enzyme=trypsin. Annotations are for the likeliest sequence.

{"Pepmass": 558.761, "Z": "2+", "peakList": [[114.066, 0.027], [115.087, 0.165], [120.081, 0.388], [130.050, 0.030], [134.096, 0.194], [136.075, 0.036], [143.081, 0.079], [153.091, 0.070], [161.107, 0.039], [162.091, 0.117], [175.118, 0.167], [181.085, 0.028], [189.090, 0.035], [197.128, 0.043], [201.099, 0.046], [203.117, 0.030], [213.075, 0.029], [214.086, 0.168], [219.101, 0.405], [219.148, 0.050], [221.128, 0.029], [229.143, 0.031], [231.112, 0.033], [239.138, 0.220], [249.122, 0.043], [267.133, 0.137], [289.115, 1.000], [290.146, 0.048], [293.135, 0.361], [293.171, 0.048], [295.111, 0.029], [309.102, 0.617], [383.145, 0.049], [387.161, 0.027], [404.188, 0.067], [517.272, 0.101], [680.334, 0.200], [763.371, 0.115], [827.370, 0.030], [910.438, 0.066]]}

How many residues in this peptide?
Number of residues: 8.

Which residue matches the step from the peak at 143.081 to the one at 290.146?
The gap equals 147.065 and corresponds to phenylalanine (F), which has a residue mass of 147.068.

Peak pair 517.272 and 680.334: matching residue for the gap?
The interval measures 163.062 and matches tyrosine (Y), residue mass 163.063.

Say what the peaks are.
a1 115.09
imm(F) 120.08
imm(Y) 136.08
b1 143.08
y1 175.12
b2 290.15
y3-NH3 387.16
y3 404.19
y4 517.27
y5 680.33
y6-CH4SO 763.37
b6 827.37
y7-CH4SO 910.44

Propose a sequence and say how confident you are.
* [Carbamyl]-VFM[Oxidation]YLNDR	90%

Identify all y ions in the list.
y1, y3, y4 and y5.

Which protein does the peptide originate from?
Uromodulin (Umod, P27590), residues 360 to 367; the same sequence is also encoded elsewhere (other genes: 1).

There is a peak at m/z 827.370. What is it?
The identity of the m/z 827.370 peak is b6: the first 6 residues (VFMYLN), charge 1+.

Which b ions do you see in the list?
b1, b2 and b6.